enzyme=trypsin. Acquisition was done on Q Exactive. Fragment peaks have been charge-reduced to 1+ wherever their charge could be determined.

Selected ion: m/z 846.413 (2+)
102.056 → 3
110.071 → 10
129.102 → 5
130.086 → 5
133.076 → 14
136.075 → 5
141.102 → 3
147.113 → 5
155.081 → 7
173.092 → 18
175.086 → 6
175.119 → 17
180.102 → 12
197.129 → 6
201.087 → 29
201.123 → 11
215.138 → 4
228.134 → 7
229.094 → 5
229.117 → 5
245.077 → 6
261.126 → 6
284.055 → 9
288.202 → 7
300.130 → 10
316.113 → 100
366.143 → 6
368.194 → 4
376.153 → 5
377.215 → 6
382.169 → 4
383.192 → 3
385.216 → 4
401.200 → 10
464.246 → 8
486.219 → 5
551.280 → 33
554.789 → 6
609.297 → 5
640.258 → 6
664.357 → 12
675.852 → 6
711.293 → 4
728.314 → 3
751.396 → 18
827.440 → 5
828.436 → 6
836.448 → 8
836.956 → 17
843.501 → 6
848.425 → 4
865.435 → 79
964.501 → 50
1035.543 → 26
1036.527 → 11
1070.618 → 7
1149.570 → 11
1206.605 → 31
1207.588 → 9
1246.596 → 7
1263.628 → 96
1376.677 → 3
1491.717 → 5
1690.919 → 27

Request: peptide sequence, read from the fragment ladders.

Given a precursor m/z of 846.413 and a charge of 2+, the neutral mass equals 1690.811 Da.

The y ions, taken from the C-terminus, build up from water plus a proton (19.018):
y1 175.119: +156.101 = R
y3 377.215: +202.096 = maybe A + M, or T + T; order not shown
y4 464.246: +87.031 = S
y5 551.280: +87.034 = S
y6 664.357: +113.077 = L/I
y7 751.396: +87.039 = S
y8 865.435: +114.039 = N
y9 964.501: +99.066 = V
y10 1035.543: +71.042 = A
y11 1149.570: +114.027 = N
y12 1206.605: +57.035 = G
y13 1263.628: +57.023 = G
Final y -> MH+: 428.19 = an open gap

From a start of one proton (1.007), the b ions read from the N-terminal end:
b2 201.087: +200.080 = maybe A + E; order not shown
b3 316.113: +115.026 = D
b5 486.219: +170.106 = maybe A + V, or G + L/I; order not shown
b(n) 728.314: +242.095 = maybe N + Q; order not shown

Joining the ladders at b 316.113 and y 1263.628: 113.09 = L/I

So far the sequence reads {200.080}DLGGNAVNSLSS{202.096}R, with masses in place of the unread parts. L stands for leucine or isoleucine, which have the same mass.

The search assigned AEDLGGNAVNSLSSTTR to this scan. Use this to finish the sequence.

200.080 Da is AE, whose residues add up to 200.080.
202.096 Da is TT, whose residues add up to 202.095.
Its calculated mass is 1690.812 Da, and the precursor gives 1690.811.

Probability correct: 99%
Peak labels:
b3	316.11
y13	1263.63
y8	865.44
y9	964.50
y5	551.28
y12	1206.61
b2	201.09
y10	1035.54
a2	173.09
y7	751.40
y1	175.12
y6	664.36
y11	1149.57
int(SL)	201.12
int(GGNA)	300.13
y4	464.25
int(LGG)	228.13
y13-NH3	1246.60
b7-NH3	640.26
y3	377.22
int(ED)	245.08
int(DL)	229.12
int(GGN)	229.09
b5	486.22
y15	1491.72
y8-NH3	848.43
b8-NH3	711.29
b8	728.31
E immonium	102.06